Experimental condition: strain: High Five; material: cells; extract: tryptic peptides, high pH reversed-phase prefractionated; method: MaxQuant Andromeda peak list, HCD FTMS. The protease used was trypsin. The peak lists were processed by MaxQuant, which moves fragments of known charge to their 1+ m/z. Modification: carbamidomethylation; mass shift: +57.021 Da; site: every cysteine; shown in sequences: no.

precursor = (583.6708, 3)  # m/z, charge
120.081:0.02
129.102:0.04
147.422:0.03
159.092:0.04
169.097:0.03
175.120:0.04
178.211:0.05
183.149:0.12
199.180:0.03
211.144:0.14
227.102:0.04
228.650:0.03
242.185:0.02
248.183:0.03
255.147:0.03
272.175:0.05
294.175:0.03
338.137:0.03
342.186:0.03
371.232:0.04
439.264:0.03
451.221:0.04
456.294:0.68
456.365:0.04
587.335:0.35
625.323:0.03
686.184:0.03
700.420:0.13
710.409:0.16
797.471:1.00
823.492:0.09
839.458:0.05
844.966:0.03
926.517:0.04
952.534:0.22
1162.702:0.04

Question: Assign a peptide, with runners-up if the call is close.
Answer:
1. LKEPELLEPLMPAIR [almost certain]

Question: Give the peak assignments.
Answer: y(1) 175.120, y(4) 456.294, y(4)²⁺ 228.650, y(5) 587.335, y(5)²⁺ 294.175, y(6) 700.420, y(7) 797.471, y(8) 926.517, b(2) 242.185, b(3) 371.232, b(6) 710.409, b(7) 823.492, b(8) 952.534, y(4)-NH3 439.264, internal PA 169.097, internal PL-CO 183.149, internal PL 211.144, internal EP 227.102, internal PLM 342.186

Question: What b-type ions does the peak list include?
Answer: b2, b3, b6, b7 and b8.